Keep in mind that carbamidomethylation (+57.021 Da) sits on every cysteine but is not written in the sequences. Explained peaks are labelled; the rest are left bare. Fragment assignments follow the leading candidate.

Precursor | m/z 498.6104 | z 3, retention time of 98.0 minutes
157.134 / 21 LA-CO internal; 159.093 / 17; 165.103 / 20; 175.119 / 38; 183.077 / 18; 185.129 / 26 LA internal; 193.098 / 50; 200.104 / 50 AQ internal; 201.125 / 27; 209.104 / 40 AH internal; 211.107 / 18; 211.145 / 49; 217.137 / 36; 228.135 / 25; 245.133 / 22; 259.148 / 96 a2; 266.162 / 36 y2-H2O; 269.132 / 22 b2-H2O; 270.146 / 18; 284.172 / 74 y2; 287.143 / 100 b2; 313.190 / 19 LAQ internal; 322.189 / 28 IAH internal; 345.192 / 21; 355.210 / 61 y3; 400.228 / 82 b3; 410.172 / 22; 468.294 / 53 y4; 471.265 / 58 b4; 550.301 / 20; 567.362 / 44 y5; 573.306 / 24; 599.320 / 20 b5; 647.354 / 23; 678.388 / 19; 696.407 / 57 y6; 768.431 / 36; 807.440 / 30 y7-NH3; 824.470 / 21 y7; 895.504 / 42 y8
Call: (+26)-LM(ox)LAQAQEVIAHK [0.90]
Mods: an acetaldehyde adduct on the N-terminus and oxidation on M2 | Theoretical neutral mass: 1492.8072 Da | Explained intensity: 66% | Backbone bonds with an ion: 10 of 12 | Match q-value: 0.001 | Organism: Bombyx mori | Precursor neutral mass: 1492.809 Da | Order taken from the database: L1-M2, H12-K13

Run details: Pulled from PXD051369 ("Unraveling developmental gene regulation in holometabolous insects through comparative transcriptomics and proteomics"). The sample under study is from Bombyx mori. Sample details: material: whole animal; time: pupa, day 3 post-pupation; stage: pupa. Digested with trypsin. Spectra were acquired by HCD fragmentation; the instrument was Orbitrap Exploris 480.